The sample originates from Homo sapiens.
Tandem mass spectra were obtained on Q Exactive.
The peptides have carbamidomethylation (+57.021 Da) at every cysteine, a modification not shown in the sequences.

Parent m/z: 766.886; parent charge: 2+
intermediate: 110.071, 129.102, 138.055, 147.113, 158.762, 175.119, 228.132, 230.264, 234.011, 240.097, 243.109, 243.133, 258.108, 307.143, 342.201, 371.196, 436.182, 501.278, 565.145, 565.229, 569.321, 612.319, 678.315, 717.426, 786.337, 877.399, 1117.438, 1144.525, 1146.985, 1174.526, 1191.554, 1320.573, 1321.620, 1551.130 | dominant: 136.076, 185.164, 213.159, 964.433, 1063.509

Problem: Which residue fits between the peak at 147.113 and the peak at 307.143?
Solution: A difference of 160.030 is observed; it matches cysteine (C) with carbamidomethylation, residue mass 160.031.

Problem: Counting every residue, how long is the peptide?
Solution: 13 residues in total.

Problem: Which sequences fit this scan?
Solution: VLEQVSAQLEECK
How sure: high, 99%

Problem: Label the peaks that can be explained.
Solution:
  964.433 y8
  185.164 a2
  213.159 b2
  1063.509 y9
  240.097 int(EQ-H2O)
  147.113 y1
  1191.554 y10
  565.229 y4
  307.143 y2
  129.102 y1-H2O
  678.315 y5
  258.108 int(EQ)
  342.201 b3
  1174.526 y10-NH3
  228.132 int(QV)
  1320.573 y11
  877.399 y7
  569.321 b5
  436.182 y3
  243.133 int(LE)
  371.196 int(LEQ)